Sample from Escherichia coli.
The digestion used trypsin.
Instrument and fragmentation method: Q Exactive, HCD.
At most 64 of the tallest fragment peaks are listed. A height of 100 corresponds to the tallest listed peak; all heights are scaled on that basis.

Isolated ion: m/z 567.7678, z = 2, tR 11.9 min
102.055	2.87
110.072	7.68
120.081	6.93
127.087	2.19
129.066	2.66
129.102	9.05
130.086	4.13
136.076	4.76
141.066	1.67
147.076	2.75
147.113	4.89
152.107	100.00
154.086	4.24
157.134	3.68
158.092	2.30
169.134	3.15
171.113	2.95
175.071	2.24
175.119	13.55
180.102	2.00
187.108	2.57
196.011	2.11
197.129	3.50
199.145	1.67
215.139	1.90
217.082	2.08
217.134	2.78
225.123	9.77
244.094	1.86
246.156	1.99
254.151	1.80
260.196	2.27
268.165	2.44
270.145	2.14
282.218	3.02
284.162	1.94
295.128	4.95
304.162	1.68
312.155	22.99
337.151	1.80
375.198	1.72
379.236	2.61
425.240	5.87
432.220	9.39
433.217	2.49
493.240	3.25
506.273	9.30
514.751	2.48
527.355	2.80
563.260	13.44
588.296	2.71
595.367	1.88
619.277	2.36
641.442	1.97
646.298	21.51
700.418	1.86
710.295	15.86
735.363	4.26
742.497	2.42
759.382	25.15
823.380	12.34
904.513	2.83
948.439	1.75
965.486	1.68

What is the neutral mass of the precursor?
1133.521 Da = 2 × (m/z − 1.00728).

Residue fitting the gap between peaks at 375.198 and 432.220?
Gap: 57.022 | Match: glycine (G) | Residue mass: 57.021

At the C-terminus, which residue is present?
R (arginine).

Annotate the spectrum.
imm. E at 102.055; y1-17 at 158.092; y1 at 175.119; a2 at 284.162; b2-17 at 295.128; y2 at 304.162; b2 at 312.155; y3 at 375.198; b3 at 425.240; y4 at 432.220; y5 at 563.260; y6-64 at 646.298; y6 at 710.295; y7-64 at 759.382; y7 at 823.380

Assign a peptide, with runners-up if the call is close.
DK(+68.03)IM(+15.99)MGAER
Probability correct: 98%

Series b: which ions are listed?
b2 and b3.

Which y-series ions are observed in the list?
y1, y2, y3, y4, y5, y6 and y7.

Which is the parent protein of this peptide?
ATP-dependent zinc metalloprotease FtsH (ftsH, Q8X9L0), residues 390 to 398.